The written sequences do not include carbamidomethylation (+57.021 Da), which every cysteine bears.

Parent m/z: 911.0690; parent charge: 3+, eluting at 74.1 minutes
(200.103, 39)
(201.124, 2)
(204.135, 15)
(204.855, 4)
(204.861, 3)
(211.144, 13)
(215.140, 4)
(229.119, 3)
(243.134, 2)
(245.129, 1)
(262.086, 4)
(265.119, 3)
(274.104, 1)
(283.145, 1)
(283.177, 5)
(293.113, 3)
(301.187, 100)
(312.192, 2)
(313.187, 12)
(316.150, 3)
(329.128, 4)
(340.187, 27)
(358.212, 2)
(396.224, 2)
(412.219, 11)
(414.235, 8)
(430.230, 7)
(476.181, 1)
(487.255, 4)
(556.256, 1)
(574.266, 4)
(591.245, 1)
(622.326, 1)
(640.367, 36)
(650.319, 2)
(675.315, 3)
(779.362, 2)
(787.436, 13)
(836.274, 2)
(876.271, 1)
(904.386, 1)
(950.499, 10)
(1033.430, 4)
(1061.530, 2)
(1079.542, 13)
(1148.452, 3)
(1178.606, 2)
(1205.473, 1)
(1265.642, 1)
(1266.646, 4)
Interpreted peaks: 204.135 y2 +GK, 301.187 y3 +P, 430.230 y4 +E, 640.367 y6 +PL, 787.436 y7 +F, 950.499 y8 +Y, 1079.542 y9 +E, 1178.606 y10 +V, 1265.642 y11 +S, 200.103 b2 +AQ, 313.187 b3 +I, 414.235 b4 +T, 574.266 b5 +C, 675.315 b6 +T, 904.386 b8 +DN, 1033.430 b9 +E, 1148.452 b10 +D, 1205.473 b11 +G, 283.177 y3-H2O, 412.219 y4-H2O, 1061.530 y9-H2O, 396.224 b4-H2O, 556.256 b5-H2O, 201.124 int(VE-CO), 211.144 int(PL), 215.140 int(IT), 229.119 int(VE), 243.134 int(LE), 245.129 int(FP), 262.086 int(TC), 265.119 int(EY-CO), 274.104 int(DGT), 293.113 int(EY), 316.150 int(SVE), 340.187 int(PLE), 358.212 int(FPL), 476.181 int(CSVE), 487.255 int(FPLE)
Peptide: AQITCTDNEDGTCSVEYFPLEPGK [very high, 99%]
Modifications: only the fixed ones | Theoretical neutral mass: 2730.1789 Da | Precursor mass error: +2.3 ppm | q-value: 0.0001 | Measured neutral mass: 2730.185 Da

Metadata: Digest: trypsin. Measurements were performed with Q Exactive as the instrument.